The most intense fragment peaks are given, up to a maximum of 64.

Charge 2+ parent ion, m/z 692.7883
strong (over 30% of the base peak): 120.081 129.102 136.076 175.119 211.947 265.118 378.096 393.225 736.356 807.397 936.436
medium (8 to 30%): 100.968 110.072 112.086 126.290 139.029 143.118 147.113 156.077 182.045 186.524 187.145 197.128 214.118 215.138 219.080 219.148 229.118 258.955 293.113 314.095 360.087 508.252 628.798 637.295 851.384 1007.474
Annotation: 175.119 y1 +R | 393.225 y3 +AF | 508.252 y4 +D | 637.295 y5 +E | 736.356 y6 +V | 807.397 y7 +A | 936.436 y8 +E | 1007.474 y9 +A | 378.096 b3 +DDM[Oxidation] | 360.087 b3-18 | 219.080 M[Oxidation]A internal | 229.118 VE internal | 112.086 R-17 immonium | 120.081 F immonium
Peptide: DDM[Oxidation]AEAVEDAFR (99%)
Modified residues: oxidation on M3
Calculated mass: 1383.5613 Da
Precursor mass error: +0.6 ppm
Explained intensity: 50%
Bonds covered: 8 of 11
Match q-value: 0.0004

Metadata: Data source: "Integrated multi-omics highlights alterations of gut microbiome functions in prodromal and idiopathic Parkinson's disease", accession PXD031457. Sample conditions: organism: human gut metagenome; material: feces. The digest was prepared with trypsin. Instrument = Q Exactive HF.